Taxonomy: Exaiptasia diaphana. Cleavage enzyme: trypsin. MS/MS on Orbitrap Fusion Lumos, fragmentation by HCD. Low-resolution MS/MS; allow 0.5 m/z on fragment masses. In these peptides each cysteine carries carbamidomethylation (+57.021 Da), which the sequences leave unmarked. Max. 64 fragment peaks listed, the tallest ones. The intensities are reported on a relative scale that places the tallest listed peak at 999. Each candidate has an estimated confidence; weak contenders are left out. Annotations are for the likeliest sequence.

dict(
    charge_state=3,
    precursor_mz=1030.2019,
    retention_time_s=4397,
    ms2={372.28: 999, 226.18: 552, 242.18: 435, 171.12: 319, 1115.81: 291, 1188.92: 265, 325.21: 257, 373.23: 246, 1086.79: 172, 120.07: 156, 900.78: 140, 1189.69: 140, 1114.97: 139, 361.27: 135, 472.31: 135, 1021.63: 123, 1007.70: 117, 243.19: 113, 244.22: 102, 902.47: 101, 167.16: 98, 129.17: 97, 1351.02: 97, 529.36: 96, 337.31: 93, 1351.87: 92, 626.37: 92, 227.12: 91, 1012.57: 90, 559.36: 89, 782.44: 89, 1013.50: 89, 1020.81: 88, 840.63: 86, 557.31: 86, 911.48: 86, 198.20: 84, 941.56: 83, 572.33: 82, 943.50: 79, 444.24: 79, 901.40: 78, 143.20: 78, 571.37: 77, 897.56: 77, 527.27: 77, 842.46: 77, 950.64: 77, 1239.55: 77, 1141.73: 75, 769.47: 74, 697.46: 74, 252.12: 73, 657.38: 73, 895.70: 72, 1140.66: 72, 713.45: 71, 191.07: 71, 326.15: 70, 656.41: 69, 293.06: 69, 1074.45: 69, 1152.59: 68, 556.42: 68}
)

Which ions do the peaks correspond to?
* 372.28 = y_3+
* 556.42 = y_5+
* 897.56 = y_8+
* 1012.57 = y_9+
* 1140.66 = y_10+
* 895.70 = y_16++
* 1086.79 = y_20++
* 1114.97 = y_21++
* 1188.92 = y_22++
* 1351.02 = y_25++
* 171.12 = b_2+
* 242.18 = b_3+
* 713.45 = b_7+
* 129.17 = y_1-H2O+
* 842.46 = b_8-H2O+
* 1152.59 = b_12-H2O+
* 143.20 = a_2+
* 361.27 = a_4+
* 120.07 = immonium F
* 373.23 = y_3+ iso1

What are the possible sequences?
VAAFPQVFGPGVEYNAETAKDIIDAIPQK, 0.99

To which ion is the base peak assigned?
At m/z 372.28 the ion is y_3+, which denotes the last 3 residues (PQK), charge 1+.

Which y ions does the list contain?
y3, y5, y8, y9, y10, y16, y20, y21, y22 and y25.

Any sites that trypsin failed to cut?
Total missed: 1 (after K20).